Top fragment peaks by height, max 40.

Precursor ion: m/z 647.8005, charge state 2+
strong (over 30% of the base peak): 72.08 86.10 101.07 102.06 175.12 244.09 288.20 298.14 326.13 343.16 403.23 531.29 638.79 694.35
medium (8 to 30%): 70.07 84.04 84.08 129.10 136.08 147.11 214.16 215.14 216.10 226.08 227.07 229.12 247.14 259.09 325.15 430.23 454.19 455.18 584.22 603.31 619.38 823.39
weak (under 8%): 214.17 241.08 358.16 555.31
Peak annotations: 175.12 (y1), 288.20 (y2), 403.23 (y3), 531.29 (y4), 694.35 (y5), 823.39 (y6), 244.09 (b2), 343.16 (b3), 226.08 (b2-H2O), 227.07 (b2-NH3), 325.15 (b3-H2O), 326.13 (b3-NH3), 454.19 (b4-H2O), 455.18 (b4-NH3), 584.22 (b5-NH3), 101.07 (a1), 216.10 (a2), 638.79 (precursor-H2O^2), 229.12 (int. VE), 241.08 (int. EE-H2O), 259.09 (int. EE), 358.16 (int. VEE), 72.08 (immonium V), 84.04 (immonium E-H2O), 86.10 (immonium L/I), 102.06 (immonium E), 136.08 (immonium Y)
Candidates, best first:
  QDVEEYQDLR [99%]
Mods: none; Precursor mass error: +2.1 ppm; Share of listed intensity explained: 82%; Cleavages seen: 8 of 9; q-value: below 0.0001; Source protein: alpha,alpha-trehalose-phosphate synthase (UDP-forming) (CNAG_05292, J9VJZ1); Position in protein: 454-463; Organism: Cryptococcus neoformans; Measured neutral mass: 1293.586 Da; Residues the ladder does not order: Q1-D2

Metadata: Species sampled: Cryptococcus neoformans VNI. Sample conditions: strain: clinical isolate 2807 (VNI); material: cytoplasmic protein extract of yeast cells; medium: minimal medium. Digest: trypsin. The peptides were measured on Q Exactive HF.